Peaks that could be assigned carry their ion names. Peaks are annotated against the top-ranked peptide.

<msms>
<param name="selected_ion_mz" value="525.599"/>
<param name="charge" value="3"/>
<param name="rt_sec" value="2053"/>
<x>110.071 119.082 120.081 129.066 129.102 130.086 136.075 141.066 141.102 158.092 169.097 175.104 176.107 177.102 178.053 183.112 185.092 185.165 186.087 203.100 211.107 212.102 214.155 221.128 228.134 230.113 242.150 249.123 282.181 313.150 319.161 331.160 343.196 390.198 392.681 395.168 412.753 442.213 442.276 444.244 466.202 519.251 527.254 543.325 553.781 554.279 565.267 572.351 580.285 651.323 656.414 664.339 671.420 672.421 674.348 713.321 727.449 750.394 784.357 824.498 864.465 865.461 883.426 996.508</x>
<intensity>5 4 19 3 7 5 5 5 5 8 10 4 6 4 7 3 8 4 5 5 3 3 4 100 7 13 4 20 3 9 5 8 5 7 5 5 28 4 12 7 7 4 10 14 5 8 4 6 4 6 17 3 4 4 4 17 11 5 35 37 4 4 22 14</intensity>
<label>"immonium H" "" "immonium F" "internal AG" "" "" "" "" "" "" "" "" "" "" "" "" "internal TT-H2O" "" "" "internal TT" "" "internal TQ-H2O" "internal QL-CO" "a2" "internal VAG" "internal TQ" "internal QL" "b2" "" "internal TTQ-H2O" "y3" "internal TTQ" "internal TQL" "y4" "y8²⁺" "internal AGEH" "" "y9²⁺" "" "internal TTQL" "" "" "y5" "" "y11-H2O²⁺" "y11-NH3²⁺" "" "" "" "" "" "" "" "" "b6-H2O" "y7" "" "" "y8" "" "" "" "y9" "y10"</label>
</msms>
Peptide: TFTTQLVAGEHAGKD [99%]
Molecular formula: C68H107N19O24; Calculated mass: 1573.7736 Da; Intensity explained: 58%; Backbone bonds with an ion: 8 of 14; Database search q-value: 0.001; Protein's organism: Amycolatopsis mediterranei; Neutral mass: 1573.775 Da

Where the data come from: Material from Amycolatopsis mediterranei S699 was analysed. Conditions of this sample: material: cells. The digesting enzyme was trypsin. Tandem mass spectra were obtained on Q Exactive.